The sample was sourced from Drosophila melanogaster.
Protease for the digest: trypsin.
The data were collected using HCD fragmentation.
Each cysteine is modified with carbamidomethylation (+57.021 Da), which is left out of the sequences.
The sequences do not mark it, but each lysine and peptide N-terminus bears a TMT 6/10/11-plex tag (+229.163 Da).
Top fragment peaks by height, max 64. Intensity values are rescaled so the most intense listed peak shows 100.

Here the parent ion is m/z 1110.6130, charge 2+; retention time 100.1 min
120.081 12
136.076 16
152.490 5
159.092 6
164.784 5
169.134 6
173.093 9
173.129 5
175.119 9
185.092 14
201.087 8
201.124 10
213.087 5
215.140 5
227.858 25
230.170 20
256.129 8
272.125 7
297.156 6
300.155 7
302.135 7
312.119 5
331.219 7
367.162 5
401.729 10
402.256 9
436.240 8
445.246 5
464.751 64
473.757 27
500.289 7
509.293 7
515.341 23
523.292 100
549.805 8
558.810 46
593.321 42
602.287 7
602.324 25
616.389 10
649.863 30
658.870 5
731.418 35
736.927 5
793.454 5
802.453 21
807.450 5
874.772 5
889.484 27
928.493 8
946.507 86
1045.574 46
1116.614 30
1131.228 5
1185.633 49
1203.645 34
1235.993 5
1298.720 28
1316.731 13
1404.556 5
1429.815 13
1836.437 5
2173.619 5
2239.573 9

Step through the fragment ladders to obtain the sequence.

Precursor record: m/z 1110.6130 | charge 2+ | neutral mass 2219.211 Da.

Take a proton (1.007) as the start and read the b series from the N-terminus:
b1 331.219: +330.212 = T with the terminal +229.16
b2 402.256: +71.037 = A
b3 515.341: +113.085 = L/I
b4 616.389: +101.048 = T
b5 731.418: +115.029 = D
b6 802.453: +71.035 = A
b7 889.484: +87.031 = S
b8 946.507: +57.023 = G
b9 1045.574: +99.067 = V
b10 1116.614: +71.040 = A
b11 1203.645: +87.031 = S
b12 1316.731: +113.086 = L/I
b13 1429.815: +113.084 = L/I
The last b ion falls 772.39 short of MH+ minus water, which corresponds to a gap that this step does not resolve

Result: TALTDASGVASLL<772.39>, incomplete where a mass is shown. Mass does not tell L from I, so L stands for either.

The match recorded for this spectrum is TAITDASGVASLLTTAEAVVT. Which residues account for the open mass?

772.39 Da is TTAEAVVT, whose residues add up to 772.397.
Whole peptide: calculated 2219.210 Da, measured 2219.211.

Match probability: 99%
Labelled peaks: b1 331.22, b2 402.26, b3 515.34, b4 616.39, b5 731.42, b6 802.45, b7 889.48, b8 946.51, b9 1045.57, b10 1116.61, b11 1203.65, b12 1316.73, b13 1429.82, y2-H2O 201.12, b8-H2O 928.49, b11-H2O 1185.63, b12-H2O 1298.72, internal TA 173.09, internal AE 201.09, internal IT 215.14, internal AEA 272.13, internal EAV 300.16, internal TAE 302.14, tag ion 230.17